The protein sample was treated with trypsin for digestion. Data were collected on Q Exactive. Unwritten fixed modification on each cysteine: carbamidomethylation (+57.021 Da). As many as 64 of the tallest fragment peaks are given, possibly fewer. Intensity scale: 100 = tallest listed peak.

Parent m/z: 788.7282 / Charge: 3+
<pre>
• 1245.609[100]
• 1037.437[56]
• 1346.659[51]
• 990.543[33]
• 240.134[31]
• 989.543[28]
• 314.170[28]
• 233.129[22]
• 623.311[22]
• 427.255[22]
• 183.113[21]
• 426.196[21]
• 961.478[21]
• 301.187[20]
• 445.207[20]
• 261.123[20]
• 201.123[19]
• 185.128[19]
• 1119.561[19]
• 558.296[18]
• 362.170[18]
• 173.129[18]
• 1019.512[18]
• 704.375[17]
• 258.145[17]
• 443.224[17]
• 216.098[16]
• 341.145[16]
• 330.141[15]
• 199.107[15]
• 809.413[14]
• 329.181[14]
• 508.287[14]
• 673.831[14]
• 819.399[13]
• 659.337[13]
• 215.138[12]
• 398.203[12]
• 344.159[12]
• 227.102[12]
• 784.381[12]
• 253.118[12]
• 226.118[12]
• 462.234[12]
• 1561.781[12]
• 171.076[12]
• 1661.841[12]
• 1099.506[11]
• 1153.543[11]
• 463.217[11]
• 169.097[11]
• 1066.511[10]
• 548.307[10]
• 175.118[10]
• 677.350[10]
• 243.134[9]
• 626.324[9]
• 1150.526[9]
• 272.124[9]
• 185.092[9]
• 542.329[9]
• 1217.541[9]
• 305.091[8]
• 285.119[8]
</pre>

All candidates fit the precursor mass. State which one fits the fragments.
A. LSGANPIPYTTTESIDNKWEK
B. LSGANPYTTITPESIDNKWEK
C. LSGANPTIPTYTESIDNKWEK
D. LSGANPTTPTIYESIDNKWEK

Answer: B

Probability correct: 99%
Matched peaks: 462.234 (y3) | 704.375 (y5) | 819.399 (y6) | 1019.512 (y8) | 1245.609 (y10) | 623.311 (y10^2+) | 1346.659 (y11) | 673.831 (y11^2+) | 1661.841 (y14) | 961.478 (y16^2+) | 201.123 (b2) | 258.145 (b3) | 329.181 (b4) | 443.224 (b5) | 1119.561 (b11) | 445.207 (y3-NH3) | 183.113 (b2-H2O) | 240.134 (b3-H2O) | 426.196 (b5-NH3) | 173.129 (a2) | 301.187 (a4) | 199.107 (TP internal) | 215.138 (TI internal) | 216.098 (SGA internal) | 227.102 (PE internal) | 233.129 (PY-CO internal) | 261.123 (PY internal) | 330.141 (SGAN internal) | 344.159 (PYT-H2O internal) | 362.170 (PYT internal) | 463.217 (PYTT internal) | 677.350 (PYTTIT internal)
Probably mixed in: ALEILPECVCSSAK/2 at m/z 788.89, with 185.128 (b2) | 314.170 (b3) | 427.255 (b4) | 1037.437 (y9) | 1150.526 (y10)